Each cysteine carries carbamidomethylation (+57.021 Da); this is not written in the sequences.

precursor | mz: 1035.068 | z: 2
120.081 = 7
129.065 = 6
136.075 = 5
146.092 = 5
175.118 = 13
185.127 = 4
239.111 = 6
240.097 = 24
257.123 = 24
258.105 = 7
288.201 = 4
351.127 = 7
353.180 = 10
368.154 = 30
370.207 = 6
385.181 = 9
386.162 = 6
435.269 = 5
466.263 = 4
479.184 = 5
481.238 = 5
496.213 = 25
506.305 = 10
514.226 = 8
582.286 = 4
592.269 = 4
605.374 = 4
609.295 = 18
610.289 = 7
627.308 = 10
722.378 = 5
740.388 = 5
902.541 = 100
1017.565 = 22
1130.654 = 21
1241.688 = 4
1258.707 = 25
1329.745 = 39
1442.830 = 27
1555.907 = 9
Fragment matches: 175.118 is y1 +R, 288.201 is y2 +L, 435.269 is y3 +F, 506.305 is y4 +A, 605.374 is y5 +V, 902.541 is y8 +PSL, 1017.565 is y9 +D, 1130.654 is y10 +L, 1258.707 is y11 +Q, 1329.745 is y12 +A, 1442.830 is y13 +L, 1555.907 is y14 +L, 258.105 is b2 +EQ, 386.162 is b3 +Q, 514.226 is b4 +Q, 627.308 is b5 +L, 740.388 is b6 +L, 1241.688 is y11-NH3, 240.097 is b2-H2O, 368.154 is b3-H2O, 496.213 is b4-H2O, 609.295 is b5-H2O, 722.378 is b6-H2O, 185.127 is int LA, 257.123 is int QQ, 370.207 is int QQL, 385.181 is int QQQ, 120.081 is imm F
ID: EQQQLLAQLDPSLVAFLR (firm, 99%)
Modifications: none
Calculated mass: 2068.1317 Da
Bond coverage: 14 of 17
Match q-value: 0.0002
Taxon: Mus musculus
Observed mass: 2068.121 Da
Residues whose order the peaks leave open: E1-Q2, P11-L13

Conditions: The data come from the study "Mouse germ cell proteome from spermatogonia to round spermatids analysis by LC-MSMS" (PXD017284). The sample comes from Mus musculus. Experimental condition: material: male germ cells; fraction: fraction 4. The protease here was trypsin. Tandem mass spectra were obtained on Q Exactive HF by means of HCD fragmentation.